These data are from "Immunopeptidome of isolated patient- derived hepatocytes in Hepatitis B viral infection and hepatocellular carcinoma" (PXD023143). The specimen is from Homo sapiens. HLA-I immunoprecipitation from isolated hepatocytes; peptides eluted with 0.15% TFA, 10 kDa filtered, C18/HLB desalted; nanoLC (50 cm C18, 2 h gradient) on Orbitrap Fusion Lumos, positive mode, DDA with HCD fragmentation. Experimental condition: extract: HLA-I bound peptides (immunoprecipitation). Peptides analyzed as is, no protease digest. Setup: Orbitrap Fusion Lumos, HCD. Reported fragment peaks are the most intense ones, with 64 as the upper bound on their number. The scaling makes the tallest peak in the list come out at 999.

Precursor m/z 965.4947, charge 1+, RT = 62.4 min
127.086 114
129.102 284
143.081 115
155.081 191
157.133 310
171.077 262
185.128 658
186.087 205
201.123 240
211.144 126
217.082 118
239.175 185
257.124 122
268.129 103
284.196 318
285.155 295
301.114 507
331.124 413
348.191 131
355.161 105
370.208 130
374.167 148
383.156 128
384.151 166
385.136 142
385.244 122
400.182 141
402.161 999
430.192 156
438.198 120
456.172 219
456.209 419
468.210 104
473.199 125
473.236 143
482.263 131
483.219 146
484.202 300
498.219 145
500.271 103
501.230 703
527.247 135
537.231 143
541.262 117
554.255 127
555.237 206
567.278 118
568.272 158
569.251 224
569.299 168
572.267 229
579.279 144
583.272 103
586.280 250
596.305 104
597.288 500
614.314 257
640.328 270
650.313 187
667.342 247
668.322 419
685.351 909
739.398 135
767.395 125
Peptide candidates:
#1 ALVTDNAVY | 99%
PTMs: none
Monoisotopic mass: 964.4866 Da
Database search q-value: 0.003
Protein: Clathrin heavy chain 1 (CLTC, Q00610)
Residues: 120-128
Protein's organism: Homo sapiens
Measured neutral mass: 964.487 Da
Order not fixed by the main ion series: A1-L2, V8-Y9
Assignments:
ion	m/z
internal TDNA	402.16
b7	685.35
b2	185.13
internal DNA	301.11
b6-NH3	597.29
b7-NH3	668.32
internal TDN	331.12
b3	284.20
a2	157.13
internal NAV	285.16
b6	614.31
b7-H2O	667.34
internal VTDN	430.19
internal DNAV	400.18
b5-H2O	482.26
b8-NH3	767.40
b4	385.24
b6-H2O	596.31
b5	500.27